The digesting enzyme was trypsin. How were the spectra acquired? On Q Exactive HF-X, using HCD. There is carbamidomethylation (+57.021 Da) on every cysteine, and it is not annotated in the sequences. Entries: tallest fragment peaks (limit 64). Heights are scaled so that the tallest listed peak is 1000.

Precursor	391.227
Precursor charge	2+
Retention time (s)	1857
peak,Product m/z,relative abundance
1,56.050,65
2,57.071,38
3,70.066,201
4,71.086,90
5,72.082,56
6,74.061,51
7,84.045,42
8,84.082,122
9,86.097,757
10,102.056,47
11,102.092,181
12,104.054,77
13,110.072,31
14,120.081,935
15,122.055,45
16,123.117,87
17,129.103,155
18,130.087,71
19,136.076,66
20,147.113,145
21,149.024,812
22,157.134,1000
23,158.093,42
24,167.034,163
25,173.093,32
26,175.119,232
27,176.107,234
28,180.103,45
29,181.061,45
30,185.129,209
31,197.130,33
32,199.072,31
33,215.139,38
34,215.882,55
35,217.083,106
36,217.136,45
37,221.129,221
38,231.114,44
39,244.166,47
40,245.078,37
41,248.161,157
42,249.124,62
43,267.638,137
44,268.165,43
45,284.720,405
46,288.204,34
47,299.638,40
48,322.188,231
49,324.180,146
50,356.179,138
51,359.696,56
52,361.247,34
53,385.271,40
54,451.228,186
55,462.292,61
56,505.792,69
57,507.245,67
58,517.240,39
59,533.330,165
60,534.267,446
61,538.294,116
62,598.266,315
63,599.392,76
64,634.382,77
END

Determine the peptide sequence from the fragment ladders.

The precursor is at m/z 391.227, its charge is 2+, and its neutral mass is 780.439 Da.

The y ladder begins at 19.018 (water plus a proton) and is read from the C-terminus:
y1 147.113: +128.095 = K
y2 248.161: +101.048 = T
y3 361.247: +113.086 = L/I
y4 462.292: +101.045 = T
y5 533.330: +71.038 = A
y6 634.382: +101.052 = T
How far from the last y ion to MH+? 147.06 = F

The matched peptide reads FTATITK and has a calculated mass of 780.438 Da. Caveat: nothing in these steps tells L from I.

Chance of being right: 99%
Labelled peaks: 74.061 [imm. T], 84.082 [imm. K-NH3], 86.097 [imm. L/I], 120.081 [imm. F], 129.103 [y1-H2O], 130.087 [y1-NH3], 147.113 [y1], 221.129 [a2], 231.114 [b2-H2O], 248.161 [y2], 249.124 [b2], 361.247 [y3], 462.292 [y4], 533.330 [y5], 634.382 [y6]